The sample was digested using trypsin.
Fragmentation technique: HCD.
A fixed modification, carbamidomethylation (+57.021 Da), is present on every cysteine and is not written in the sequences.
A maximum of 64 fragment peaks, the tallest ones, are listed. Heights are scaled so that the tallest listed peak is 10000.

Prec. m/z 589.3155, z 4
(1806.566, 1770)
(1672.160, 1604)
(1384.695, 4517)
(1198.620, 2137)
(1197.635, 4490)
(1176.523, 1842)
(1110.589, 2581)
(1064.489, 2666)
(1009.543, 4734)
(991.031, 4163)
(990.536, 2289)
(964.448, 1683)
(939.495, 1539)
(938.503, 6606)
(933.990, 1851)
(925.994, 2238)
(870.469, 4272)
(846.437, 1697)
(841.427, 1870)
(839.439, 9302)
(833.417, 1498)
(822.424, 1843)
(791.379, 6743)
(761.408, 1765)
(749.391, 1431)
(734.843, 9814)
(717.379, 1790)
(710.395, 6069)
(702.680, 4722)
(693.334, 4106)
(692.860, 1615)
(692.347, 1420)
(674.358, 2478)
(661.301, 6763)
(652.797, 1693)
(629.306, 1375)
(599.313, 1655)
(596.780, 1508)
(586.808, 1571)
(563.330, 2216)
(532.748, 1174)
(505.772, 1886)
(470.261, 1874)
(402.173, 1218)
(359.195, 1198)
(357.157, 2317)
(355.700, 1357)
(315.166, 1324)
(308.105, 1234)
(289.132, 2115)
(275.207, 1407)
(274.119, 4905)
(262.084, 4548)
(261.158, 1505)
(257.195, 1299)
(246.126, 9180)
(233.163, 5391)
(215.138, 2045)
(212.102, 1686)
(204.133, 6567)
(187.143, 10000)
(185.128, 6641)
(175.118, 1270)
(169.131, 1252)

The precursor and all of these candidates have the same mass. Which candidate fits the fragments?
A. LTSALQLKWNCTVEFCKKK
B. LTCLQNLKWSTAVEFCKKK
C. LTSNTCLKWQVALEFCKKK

B, i.e. LTCLQNLKWSTAVEFCKKK.

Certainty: 99%
Matched peaks: 187.143 a2 | 215.138 b2 | 257.195 y2-18 | 275.207 y2 | 355.700 y5^2+ | 357.157 b3-18 | 563.330 y4 | 599.313 y10^2+ | 692.347 y11^2+ | 710.395 y5 | 749.391 b13-18^2+ | 822.424 y6-17 | 839.439 y6 | 933.990 y15^2+ | 938.503 y7 | 990.536 y16^2+ | 991.031 y16^2+ M+1 | 1009.543 y8 | 1110.589 y9 | 1197.635 y10